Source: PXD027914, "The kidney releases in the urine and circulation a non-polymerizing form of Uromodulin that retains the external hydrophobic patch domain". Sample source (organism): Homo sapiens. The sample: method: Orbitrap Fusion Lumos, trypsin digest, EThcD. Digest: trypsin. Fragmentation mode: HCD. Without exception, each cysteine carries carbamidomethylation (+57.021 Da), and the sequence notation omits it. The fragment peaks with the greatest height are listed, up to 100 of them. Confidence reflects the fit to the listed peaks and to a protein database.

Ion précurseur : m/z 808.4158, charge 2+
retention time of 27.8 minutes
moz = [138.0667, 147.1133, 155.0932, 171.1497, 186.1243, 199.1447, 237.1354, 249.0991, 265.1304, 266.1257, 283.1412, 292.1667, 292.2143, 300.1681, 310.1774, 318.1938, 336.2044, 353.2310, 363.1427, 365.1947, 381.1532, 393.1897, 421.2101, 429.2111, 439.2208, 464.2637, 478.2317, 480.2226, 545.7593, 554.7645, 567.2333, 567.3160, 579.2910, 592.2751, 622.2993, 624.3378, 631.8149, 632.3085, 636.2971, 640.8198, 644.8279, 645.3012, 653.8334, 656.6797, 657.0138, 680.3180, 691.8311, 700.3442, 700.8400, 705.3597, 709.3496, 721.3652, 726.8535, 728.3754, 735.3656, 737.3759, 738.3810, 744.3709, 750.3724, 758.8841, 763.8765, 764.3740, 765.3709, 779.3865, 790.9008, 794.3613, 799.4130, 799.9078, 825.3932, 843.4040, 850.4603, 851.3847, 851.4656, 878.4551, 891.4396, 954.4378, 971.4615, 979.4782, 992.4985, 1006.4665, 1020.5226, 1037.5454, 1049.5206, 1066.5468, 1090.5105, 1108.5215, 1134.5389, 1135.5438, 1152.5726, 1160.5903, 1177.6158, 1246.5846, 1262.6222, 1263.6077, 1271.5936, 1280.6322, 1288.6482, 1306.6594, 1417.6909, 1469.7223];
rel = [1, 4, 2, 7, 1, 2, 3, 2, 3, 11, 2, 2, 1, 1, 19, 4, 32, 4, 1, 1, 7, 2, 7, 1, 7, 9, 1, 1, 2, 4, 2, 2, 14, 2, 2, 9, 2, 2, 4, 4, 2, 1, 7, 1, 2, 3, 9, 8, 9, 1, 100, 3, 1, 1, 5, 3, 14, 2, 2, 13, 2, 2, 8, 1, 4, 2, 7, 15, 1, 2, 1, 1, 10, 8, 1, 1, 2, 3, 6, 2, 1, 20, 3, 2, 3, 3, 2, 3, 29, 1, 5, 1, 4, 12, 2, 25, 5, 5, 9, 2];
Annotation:
* 147.1133 = y1
* 310.1774 = y2
* 439.2208 = y3
* 567.3160 = y4
* 624.3378 = y5
* 738.3810 = y6
* 851.4656 = y7
* 1037.5454 = y8
* 1152.5726 = y9
* 1280.6322 = y10
* 640.8198 = y10(2+)
* 1417.6909 = y11
* 709.3496 = y11(2+)
* 758.8841 = y12(2+)
* 199.1447 = b2
* 336.2044 = b3
* 464.2637 = b4
* 579.2910 = b5
* 765.3709 = b6
* 878.4551 = b7
* 992.4985 = b8
* 1049.5206 = b9
* 1177.6158 = b10
* 1306.6594 = b11
* 653.8334 = b11(2+)
* 1469.7223 = b12
* 735.3656 = b12(2+)
* 292.1667 = y2-H2O
* 421.2101 = y3-H2O
* 1020.5226 = y8-NH3
* 1135.5438 = y9-NH3
* 1262.6222 = y10-H2O
* 1263.6077 = y10-NH3
* 631.8149 = y10-H2O(2+)
* 632.3085 = y10-NH3(2+)
* 700.3442 = y11-H2O(2+)
* 700.8400 = y11-NH3(2+)
* 750.3724 = y12-NH3(2+)
* 318.1938 = b3-H2O
* 1160.5903 = b10-NH3
* 1288.6482 = b11-H2O
* 644.8279 = b11-H2O(2+)
* 726.8535 = b12-NH3(2+)
* 171.1497 = a2
* 737.3759 = a6
* 850.4603 = a7
* 799.4130 = prec-H2O(2+)
* 799.9078 = prec-NH3(2+)
* 186.1243 = internal-GK
* 237.1354 = internal-VH
* 266.1257 = internal-HQ
* 300.1681 = internal-NGK
* 365.1947 = internal-VHQ
* 381.1532 = internal-HQD
* 429.2111 = internal-NGKE
* 478.2317 = internal-GKEY
* 480.2226 = internal-VHQD
* 567.2333 = internal-HQDW
Rank 1: VVHQDWLNGKEYK
Confidence: 0.99
PTMs: none | Chemical formula: C74H110N20O21 | Monoisotopic mass: 1614.8154 Da | Share of listed intensity explained: 84% | Cleavages seen: 12 of 12 | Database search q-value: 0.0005 | From protein: Immunoglobulin heavy constant gamma 2 (IGHG2, P01859) | Protein positions: 187-199 | Species: Homo sapiens | Precursor neutral mass: 1614.817 Da